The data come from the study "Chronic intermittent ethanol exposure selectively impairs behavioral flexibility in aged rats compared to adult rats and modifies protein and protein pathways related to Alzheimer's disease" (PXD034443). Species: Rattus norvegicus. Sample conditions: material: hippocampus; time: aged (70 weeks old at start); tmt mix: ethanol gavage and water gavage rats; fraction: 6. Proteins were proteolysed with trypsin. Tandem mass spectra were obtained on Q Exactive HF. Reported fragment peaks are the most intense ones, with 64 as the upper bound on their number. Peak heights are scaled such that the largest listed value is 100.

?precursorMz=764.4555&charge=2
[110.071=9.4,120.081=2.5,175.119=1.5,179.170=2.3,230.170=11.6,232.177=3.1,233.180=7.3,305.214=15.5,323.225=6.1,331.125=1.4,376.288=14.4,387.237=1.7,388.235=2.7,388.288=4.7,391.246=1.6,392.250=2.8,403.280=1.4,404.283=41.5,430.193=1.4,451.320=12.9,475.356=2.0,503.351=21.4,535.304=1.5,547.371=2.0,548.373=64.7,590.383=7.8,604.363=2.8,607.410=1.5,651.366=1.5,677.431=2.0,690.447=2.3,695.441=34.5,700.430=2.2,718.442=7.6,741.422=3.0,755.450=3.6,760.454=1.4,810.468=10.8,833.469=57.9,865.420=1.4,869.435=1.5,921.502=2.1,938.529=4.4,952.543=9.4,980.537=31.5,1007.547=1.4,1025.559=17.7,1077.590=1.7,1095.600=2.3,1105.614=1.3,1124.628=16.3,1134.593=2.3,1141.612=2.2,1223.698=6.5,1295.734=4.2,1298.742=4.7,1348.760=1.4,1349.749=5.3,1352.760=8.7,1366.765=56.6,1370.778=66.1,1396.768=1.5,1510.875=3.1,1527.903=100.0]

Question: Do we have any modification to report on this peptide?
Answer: Yep: a TMTpro tag on the N-terminus and a TMTpro tag on K8.

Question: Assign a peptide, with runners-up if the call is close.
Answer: [TMTpro]-VVSQDFPK[TMTpro]
Probability correct: 0.99

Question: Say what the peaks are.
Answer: immonium F at 120.08 | intact tag at 305.21 | internal SQD at 331.13 | a1 at 376.29 | b1 at 404.28 | internal VSQD at 430.19 | y1 at 451.32 | a2 at 475.36 | b2 at 503.35 | y2 at 548.37 | b3 at 590.38 | y3-H2O at 677.43 | a4 at 690.45 | y3 at 695.44 | b4-H2O at 700.43 | b4 at 718.44 | prec-H2O^2 at 755.45 | y4 at 810.47 | b5 at 833.47 | y5-NH3 at 921.50 | y5 at 938.53 | a6 at 952.54 | b6 at 980.54 | y6-H2O at 1007.55 | y6 at 1025.56 | b7 at 1077.59 | y7 at 1124.63 | prec at 1527.90

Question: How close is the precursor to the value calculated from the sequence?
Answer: The expected m/z is 764.4550, making the error +0.7 ppm.